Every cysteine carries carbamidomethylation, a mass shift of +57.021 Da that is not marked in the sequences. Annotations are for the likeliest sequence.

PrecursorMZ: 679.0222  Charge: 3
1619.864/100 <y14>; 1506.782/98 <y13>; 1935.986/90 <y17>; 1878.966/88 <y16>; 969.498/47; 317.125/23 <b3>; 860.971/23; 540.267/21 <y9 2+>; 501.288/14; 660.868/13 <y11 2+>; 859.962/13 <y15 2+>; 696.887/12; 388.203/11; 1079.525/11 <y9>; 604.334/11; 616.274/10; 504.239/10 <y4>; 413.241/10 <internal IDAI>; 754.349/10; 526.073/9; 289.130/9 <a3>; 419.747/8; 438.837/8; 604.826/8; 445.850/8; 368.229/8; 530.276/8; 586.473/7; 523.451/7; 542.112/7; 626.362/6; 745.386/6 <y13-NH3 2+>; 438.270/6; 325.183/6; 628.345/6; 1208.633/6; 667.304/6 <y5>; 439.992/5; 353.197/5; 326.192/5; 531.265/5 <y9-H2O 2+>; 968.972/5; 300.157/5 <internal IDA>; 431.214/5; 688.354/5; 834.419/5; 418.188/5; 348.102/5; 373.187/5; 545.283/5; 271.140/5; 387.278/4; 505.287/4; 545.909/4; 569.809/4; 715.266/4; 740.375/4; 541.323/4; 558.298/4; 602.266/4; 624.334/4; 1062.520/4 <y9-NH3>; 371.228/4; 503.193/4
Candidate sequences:
* VGCVIDAIKPTLTYEEAR | 99%
Molecular formula: C89H147N23O29S
Theoretical neutral mass: 2034.0456 Da
Error: -0.4 ppm
Intensity explained: 59%
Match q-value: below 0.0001
Protein match: Uncharacterized protein (CCNA_01026, A0A0H3C6A8)
Organism: Caulobacter vibrioides
Precursor neutral mass: 2034.045 Da
Residues the ladder does not order: D6-A7, I8-K9, P10-T13, E15-R18

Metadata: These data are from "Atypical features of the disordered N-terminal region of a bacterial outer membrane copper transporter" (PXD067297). Biological source: Caulobacter vibrioides NA1000. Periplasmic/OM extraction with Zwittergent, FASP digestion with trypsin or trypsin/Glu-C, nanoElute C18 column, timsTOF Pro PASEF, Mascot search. The sample: strain: NA1000; medium: PYE. Digestion enzyme: trypsin. Instrument for these spectra: timsTOF Pro.